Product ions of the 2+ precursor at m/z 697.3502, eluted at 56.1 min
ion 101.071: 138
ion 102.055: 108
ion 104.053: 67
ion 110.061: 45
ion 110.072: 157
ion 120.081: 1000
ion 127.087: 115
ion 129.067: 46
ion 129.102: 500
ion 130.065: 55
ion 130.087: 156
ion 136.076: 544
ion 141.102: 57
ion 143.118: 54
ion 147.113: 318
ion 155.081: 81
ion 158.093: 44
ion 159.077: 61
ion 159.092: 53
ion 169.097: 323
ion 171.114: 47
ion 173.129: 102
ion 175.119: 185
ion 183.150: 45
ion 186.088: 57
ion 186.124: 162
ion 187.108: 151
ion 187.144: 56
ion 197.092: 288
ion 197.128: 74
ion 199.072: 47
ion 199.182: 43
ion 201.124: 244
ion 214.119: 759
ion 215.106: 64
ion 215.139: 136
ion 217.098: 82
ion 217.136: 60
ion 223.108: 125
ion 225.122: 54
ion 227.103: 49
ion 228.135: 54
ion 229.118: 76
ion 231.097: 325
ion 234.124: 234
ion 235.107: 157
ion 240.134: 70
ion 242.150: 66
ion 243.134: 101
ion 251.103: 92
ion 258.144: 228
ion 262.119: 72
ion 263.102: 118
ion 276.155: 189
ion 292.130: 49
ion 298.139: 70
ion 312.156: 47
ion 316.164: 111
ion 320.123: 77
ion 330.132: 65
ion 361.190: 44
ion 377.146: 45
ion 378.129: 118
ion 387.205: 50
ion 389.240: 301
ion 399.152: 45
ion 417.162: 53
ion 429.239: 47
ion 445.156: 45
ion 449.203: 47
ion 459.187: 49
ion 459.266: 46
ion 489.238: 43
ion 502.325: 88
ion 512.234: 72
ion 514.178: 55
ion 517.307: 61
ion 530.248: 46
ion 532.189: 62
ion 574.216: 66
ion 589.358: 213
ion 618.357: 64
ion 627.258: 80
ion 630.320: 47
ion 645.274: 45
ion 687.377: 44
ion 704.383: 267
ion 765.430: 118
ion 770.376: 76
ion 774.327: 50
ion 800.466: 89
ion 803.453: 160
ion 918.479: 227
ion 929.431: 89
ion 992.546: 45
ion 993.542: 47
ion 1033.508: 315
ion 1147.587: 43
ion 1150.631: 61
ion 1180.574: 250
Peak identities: 147.11 -> y1 | 276.16 -> y2 | 389.24 -> y3 | 502.33 -> y4 | 589.36 -> y5 | 704.38 -> y6 | 803.45 -> y7 | 918.48 -> y8 | 1033.51 -> y9 | 1180.57 -> y10 | 214.12 -> b2 | 361.19 -> b3 | 129.10 -> y1-H2O | 130.09 -> y1-NH3 | 258.14 -> y2-H2O | 197.09 -> b2-NH3 | 459.19 -> b4-NH3 | 574.22 -> b5-NH3 | 186.12 -> a2 | 173.13 -> internal-SI-CO | 201.12 -> internal-SI | 215.14 -> internal-IE-CO | 225.12 -> internal-IE-H2O | 234.12 -> internal-NF-CO | 235.11 -> internal-FD-CO | 243.13 -> internal-IE | 262.12 -> internal-NF | 263.10 -> internal-FD | 330.13 -> internal-DDV | 377.15 -> internal-NFD | 378.13 -> internal-FDD | 417.16 -> internal-DVDS | 445.16 -> internal-DDVD | 102.06 -> imm E | 120.08 -> imm F
Candidate sequences:
1) VNFDDVDSIIEK: very high
Mods: none
Matched intensity: 57%
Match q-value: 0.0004
Stretches of unproven order: V1-N2

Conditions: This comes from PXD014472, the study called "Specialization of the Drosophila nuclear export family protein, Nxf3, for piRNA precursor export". This one is from Drosophila melanogaster. The study asks how piRNA precursors from dual-strand clusters in Drosophila ovaries are exported from the nucleus, and identifies Bootlegger and Nxf3 as required factors. Nxf3 was immunoprecipitated from wild-type ovaries and its co-purifying proteins were identified by mass spectrometry. Enzyme: trypsin. Spectra from Q Exactive HF, fragmentation method HCD.